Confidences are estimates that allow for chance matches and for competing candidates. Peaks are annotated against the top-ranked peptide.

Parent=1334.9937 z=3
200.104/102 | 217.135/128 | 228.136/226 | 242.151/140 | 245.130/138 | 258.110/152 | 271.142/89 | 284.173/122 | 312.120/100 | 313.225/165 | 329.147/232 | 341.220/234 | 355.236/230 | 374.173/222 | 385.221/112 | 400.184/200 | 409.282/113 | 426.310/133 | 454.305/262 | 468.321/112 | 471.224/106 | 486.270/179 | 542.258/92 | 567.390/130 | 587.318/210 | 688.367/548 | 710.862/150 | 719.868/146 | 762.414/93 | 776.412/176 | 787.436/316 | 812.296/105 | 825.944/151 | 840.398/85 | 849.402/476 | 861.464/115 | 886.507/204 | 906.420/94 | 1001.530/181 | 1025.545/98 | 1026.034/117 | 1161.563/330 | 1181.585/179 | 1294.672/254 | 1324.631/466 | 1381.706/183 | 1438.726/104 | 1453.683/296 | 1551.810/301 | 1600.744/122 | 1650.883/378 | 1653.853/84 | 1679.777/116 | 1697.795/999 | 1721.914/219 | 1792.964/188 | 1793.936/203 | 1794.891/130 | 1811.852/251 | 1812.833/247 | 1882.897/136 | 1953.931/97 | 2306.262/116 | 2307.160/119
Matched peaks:
284.17: y2
385.22: y3
486.27: y4
587.32: y5
688.37: y6
787.44: y7
886.51: y8
1001.53: y9
1161.56: y10
1324.63: y11
1453.68: y12
1600.74: y13
1697.80: y14
849.40: y14^2
1811.85: y15
906.42: y15^2
1953.93: y17
228.14: b3
341.22: b4
454.31: b5
567.39: b6
1181.59: b11
1294.67: b12
1381.71: b13
1438.73: b14
719.87: b14^2
1551.81: b15
776.41: b15^2
1650.88: b16
825.94: b16^2
1721.91: b17
861.46: b17^2
1792.96: b18
1679.78: y14-H2O
840.40: y14-H2O^2
710.86: b14-H2O^2
313.23: a4
426.31: a5
200.10: internal AQ
217.14: internal PF-CO
242.15: internal GAL
245.13: internal PF
258.11: internal QE
271.14: internal AAQ
329.15: internal AQE
355.24: internal GALL
374.17: internal PFE
400.18: internal AAQE
812.30: internal PFEYC(cam)D
Hits: {"VGALLLC(cam)DMAHISGLVAAQEAANPFEYC(cam)DVVTTTTHK": 0.99}
Formula: C174H276N46O56S3
Calculated monoisotopic mass: 4001.9325 Da
Matched intensity: 85%
Backbone bonds with an ion: 27 of 36
Neutral mass: 4001.959 Da

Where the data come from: Organism: Arabidopsis thaliana. Conditions of this sample: strain: Col-0; genotype: wild type; material: seedlings (cotyledons); treatment: lincomycin; time: 6 days after sowing; extract: soluble protein fraction. Proteolysis: trypsin. Instrument for these spectra: Q Exactive.